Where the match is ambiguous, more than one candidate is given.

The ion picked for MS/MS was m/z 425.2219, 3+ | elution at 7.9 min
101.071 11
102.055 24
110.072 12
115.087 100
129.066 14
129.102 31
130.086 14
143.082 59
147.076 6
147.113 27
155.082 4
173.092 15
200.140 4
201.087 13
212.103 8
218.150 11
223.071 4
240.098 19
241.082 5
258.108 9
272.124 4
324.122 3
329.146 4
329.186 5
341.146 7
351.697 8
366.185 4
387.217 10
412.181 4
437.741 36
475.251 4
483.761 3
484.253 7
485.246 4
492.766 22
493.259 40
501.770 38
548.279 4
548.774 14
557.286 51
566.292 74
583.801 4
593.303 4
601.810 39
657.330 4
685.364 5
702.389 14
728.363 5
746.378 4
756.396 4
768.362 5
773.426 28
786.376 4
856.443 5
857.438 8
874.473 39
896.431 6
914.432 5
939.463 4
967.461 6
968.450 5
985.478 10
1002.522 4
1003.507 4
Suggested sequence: AAEQTAAREQAK
Posterior probability: 0.99
Not ruled out: n/a
PTMs: none
Share of listed intensity explained: 81%
Cleavages seen: 9 of 11
Protein match: Exosome complex component 10 (EXOSC10, Q01780)
Residues: 743-754
Organism: Homo sapiens
Residues whose order the peaks leave open: A7-R8, E9-Q10
Peak assignments:
115.087	a(2)+
566.292	y(10)++
143.082	b(2)+
557.286	y(10)-H2O++
493.259	y(9)-NH3++
874.473	y(8)+
601.810	y(11)++
501.770	y(9)++
437.741	y(8)++
129.102	y(1)-H2O+
773.426	y(7)+
147.113	y(1)+
102.055	E immonium
492.766	y(9)-H2O++
240.098	int EQ-H2O
173.092	int TA
702.389	y(6)+
130.086	y(1)-NH3+
201.087	int AE
218.150	y(2)+
101.071	Q immonium
387.217	y(7)++
258.108	int EQ
351.697	y(6)++
329.186	y(3)-NH3+
685.364	y(6)-NH3+
155.082	int TA-H2O
200.140	y(2)-H2O+
756.396	y(7)-NH3+
329.146	int AEQ
272.124	b(3)+
475.251	y(4)+
485.246	int AREQ

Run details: The sample material stems from Homo sapiens. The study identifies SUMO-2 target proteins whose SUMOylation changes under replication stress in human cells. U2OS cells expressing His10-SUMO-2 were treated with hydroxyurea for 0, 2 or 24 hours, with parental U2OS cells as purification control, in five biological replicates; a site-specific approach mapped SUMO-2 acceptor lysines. Recorded for this sample: strain: U2OS; treatment: hydroxyurea; time: 2 h; extract: His10-SUMO-2 conjugate purification (denaturing). The digesting enzyme was trypsin. Fragmented by HCD.